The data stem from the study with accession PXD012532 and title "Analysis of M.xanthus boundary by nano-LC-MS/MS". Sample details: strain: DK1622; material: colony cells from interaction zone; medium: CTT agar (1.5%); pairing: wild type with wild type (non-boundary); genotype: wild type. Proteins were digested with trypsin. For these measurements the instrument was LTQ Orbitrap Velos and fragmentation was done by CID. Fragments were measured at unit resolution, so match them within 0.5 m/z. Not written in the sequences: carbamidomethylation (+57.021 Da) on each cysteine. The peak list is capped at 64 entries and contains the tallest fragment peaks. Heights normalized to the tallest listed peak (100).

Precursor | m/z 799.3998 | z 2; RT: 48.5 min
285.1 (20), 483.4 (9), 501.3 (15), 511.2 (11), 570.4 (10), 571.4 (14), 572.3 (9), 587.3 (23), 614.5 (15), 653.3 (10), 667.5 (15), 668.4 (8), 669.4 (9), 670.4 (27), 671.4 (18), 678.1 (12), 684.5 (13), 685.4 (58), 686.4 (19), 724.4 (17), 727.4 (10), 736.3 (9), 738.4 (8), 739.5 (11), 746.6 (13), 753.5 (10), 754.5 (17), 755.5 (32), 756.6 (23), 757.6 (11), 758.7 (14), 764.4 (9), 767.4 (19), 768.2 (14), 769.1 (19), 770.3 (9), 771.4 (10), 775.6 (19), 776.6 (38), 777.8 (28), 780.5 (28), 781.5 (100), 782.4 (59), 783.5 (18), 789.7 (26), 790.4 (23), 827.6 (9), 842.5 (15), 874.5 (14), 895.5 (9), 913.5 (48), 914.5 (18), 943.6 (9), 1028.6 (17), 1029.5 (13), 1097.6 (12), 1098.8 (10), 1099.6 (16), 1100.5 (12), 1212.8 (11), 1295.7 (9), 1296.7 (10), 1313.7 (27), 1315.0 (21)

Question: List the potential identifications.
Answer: HFTLASNAAPSPEQK
Est. probability: 98%
Next best: n/a

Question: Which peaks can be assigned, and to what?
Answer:
685.4	y6
913.5	b9
1313.7	y13
790.4	precursor-H2O^2+
285.1	b2
686.4	y6 M+1
914.5	b9 M+1
754.5	b7-NH3
1028.6	y10
1099.6	y11
842.5	b8
667.5	y6-H2O
501.3	y4
571.4	y5-NH3
1029.5	y10 M+1
1100.5	y11 M+1
1097.6	b11
1212.8	y12
771.4	b7
1296.7	y13-NH3
570.4	b5
753.5	b7-H2O
1295.7	y13-H2O or a13
895.5	b9-H2O
827.6	y8
738.4	y7-H2O
668.4	y6-H2O M+1

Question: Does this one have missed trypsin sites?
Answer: Count: 0.